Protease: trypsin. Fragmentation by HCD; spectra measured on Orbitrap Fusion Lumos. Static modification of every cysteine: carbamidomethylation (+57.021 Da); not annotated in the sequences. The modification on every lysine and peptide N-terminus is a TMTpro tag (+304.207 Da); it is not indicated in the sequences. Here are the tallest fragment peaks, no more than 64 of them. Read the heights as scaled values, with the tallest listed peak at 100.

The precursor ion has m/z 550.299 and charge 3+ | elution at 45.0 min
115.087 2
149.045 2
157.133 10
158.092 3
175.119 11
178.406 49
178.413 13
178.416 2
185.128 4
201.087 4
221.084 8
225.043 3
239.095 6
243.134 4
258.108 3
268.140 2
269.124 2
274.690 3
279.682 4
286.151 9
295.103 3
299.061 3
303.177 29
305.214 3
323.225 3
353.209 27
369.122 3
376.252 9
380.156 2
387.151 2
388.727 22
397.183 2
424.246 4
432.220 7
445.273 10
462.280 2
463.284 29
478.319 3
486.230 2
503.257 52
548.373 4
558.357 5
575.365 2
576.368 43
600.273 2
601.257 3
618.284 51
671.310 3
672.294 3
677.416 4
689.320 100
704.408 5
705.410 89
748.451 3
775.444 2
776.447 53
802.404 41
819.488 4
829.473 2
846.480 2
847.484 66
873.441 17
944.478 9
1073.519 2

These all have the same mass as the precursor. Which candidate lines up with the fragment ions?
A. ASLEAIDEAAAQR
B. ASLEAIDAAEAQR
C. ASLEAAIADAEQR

(C)
Ion matches (b and y): 10 for A, 11 for B and 16 for C.

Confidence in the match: 99%
Ions assigned: [(175.119, "y1"), (303.177, "y2"), (432.220, "y3"), (503.257, "y4"), (618.284, "y5"), (689.320, "y6"), (802.404, "y7"), (873.441, "y8"), (944.478, "y9"), (1073.519, "y10"), (376.252, "b1"), (463.284, "b2"), (576.368, "b3"), (705.410, "b4"), (776.447, "b5"), (847.484, "b6"), (158.092, "y1-NH3"), (286.151, "y2-NH3"), (486.230, "y4-NH3"), (600.273, "y5-H2O"), (601.257, "y5-NH3"), (671.310, "y6-H2O"), (672.294, "y6-NH3"), (445.273, "b2-H2O"), (558.357, "b3-H2O"), (829.473, "b6-H2O"), (548.373, "a3"), (677.416, "a4"), (748.451, "a5"), (819.488, "a6"), (157.133, "int AI-CO"), (185.128, "int AI"), (201.087, "int EA"), (243.134, "int LE"), (258.108, "int EQ"), (387.151, "int ADAE"), (305.214, "whole tag")]